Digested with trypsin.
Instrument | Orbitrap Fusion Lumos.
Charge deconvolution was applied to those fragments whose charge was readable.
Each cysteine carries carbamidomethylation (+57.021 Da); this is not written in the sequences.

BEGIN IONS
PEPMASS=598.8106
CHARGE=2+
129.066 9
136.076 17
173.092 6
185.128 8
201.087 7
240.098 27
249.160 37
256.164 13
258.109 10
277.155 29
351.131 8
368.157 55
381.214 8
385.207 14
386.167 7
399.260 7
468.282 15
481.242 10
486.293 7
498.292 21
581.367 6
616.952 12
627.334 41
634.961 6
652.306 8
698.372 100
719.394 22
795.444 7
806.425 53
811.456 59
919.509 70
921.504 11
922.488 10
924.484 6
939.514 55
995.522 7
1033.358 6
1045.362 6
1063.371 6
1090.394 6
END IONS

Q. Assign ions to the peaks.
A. internal AE-CO 173.092; y1 185.128; internal AE 201.087; b2-H2O 240.098; y2 256.164; b2 258.109; b3-H2O 368.157; y3 385.207; b3 386.167; b4-H2O 481.242; y4 498.292; y5 627.334; y6 698.372; y7 811.456; y8-H2O 921.504; y8-NH3 922.488; y8 939.514

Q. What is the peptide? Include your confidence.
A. EQQLAEIEAR(+10)
Assignment confidence: almost certain, 99%
Lower-ranked matches: n/a